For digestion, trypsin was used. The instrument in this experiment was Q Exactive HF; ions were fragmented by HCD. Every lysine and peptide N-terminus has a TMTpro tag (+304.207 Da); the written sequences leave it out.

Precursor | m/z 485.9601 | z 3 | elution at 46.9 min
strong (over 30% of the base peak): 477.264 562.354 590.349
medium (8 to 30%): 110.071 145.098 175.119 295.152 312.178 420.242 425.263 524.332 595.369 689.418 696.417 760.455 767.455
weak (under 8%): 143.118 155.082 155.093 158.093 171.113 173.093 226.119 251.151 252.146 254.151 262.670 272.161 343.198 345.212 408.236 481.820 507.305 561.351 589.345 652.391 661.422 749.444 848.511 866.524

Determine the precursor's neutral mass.
1454.858 Da; that is (m/z − 1.00728) times 3.

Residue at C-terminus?
Arginine [R].

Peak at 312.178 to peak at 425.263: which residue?
The spacing comes out at 113.085. That corresponds to leucine or isoleucine (L/I), residue mass 113.084.

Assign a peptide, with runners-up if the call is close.
* DGLVATAVLHR 99%

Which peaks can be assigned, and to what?
b3+ 590.349 | b2+ 477.264 | a3+ 562.354 | y7+ 767.455 | b4+ 689.418 | y1+ 175.119 | y6+ 696.417 | y5+ 595.369 | y4+ 524.332 | y3+ 425.263 | immonium H 110.071 | y2+ 312.178 | y2-NH3+ 295.152 | b1+ 420.242 | AT-CO internal 145.098 | b5+ 760.455 | AT internal 173.093 | y7-H2O+ 749.444 | AT-H2O internal 155.082 | LH internal 251.151 | GL-CO internal 143.118 | y3-NH3+ 408.236 | a4+ 661.422 | y8+ 866.524 | GL internal 171.113 | VAT-H2O internal 254.151 | VAT internal 272.161 | y1-NH3+ 158.093 | y8-H2O+ 848.511 | y4-NH3+ 507.305 | VATA internal 343.198 | y4++ 262.670

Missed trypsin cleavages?
Count: 0.